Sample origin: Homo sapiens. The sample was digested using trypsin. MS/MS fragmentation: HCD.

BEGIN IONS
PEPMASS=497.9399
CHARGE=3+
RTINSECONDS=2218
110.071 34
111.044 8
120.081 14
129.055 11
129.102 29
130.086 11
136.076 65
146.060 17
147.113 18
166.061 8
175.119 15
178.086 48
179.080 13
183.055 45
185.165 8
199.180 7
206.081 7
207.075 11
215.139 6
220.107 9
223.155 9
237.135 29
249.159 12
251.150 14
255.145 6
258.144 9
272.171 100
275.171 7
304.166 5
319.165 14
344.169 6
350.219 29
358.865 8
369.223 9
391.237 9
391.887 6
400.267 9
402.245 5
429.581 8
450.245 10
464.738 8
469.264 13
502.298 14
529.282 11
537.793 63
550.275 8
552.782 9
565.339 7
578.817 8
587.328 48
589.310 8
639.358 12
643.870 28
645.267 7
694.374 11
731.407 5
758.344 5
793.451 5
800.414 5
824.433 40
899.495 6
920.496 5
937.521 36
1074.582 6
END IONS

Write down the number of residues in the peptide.
Residues: 12.

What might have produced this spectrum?
1. [+42.0106]-YIVHLGQHNLQK: high

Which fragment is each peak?
147.113,y(1)+
275.171,y(2)+
502.298,y(4)+
639.358,y(5)+
824.433,y(7)+
937.521,y(8)+
469.264,y(8)++
1074.582,y(9)+
537.793,y(9)++
358.865,y(9)+++
587.328,y(10)++
391.887,y(10)+++
643.870,y(11)++
429.581,y(11)+++
206.081,b(1)+
319.165,b(2)+
552.782,b(9)++
129.102,y(1)-H2O+
130.086,y(1)-NH3+
258.144,y(2)-NH3+
920.496,y(8)-NH3+
529.282,y(9)-NH3++
578.817,y(10)-NH3++
178.086,a(1)+
223.155,int. HL-CO
237.135,int. VH
251.150,int. HL
350.219,int. IVH
110.071,Imm-H
136.076,Imm-Y